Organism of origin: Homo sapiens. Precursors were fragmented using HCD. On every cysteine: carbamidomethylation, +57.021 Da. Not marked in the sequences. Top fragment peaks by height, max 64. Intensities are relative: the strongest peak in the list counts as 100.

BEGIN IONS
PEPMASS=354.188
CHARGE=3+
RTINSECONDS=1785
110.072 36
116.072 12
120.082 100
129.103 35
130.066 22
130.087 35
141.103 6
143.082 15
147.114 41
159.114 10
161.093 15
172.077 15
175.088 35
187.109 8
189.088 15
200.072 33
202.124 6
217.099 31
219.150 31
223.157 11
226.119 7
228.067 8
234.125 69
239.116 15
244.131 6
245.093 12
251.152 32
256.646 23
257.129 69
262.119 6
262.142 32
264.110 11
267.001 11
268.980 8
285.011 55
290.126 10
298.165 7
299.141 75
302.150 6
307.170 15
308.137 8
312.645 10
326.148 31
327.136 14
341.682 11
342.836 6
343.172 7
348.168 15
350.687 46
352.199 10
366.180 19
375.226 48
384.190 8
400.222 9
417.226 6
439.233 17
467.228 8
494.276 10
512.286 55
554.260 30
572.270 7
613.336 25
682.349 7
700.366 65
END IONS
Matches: {"NFVSTHLDK": "high"}
Formula: C47H73N13O15
Bonds covered: 7 of 8
Precursor neutral mass: 1059.542 Da
Fragment annotation: Imm-F = 120.08, a2 = 234.13, y6 = 700.37, y4 = 512.29, y3 = 375.23, y6++ = 350.69, y1 = 147.11, Imm-H = 110.07, y1-NH3 = 130.09, y1-H2O = 129.10, y2 = 262.14, internal HL = 251.15, internal STH = 326.15, y5 = 613.34, y4++ = 256.65, internal HLD = 366.18, internal STHL = 439.23, internal TH = 239.12, internal ST = 189.09, internal ST-CO = 161.09, y5++ = 307.17, b2-NH3 = 245.09, internal HL-CO = 223.16, y6-H2O++ = 341.68, y4-H2O = 494.28, internal THL = 352.20, internal VS-CO = 159.11, y7++ = 400.22, internal THLD = 467.23, internal STH-H2O = 308.14, internal VS = 187.11, y6-H2O = 682.35, y5-H2O++ = 298.17, y2-H2O = 244.13, b2 = 262.12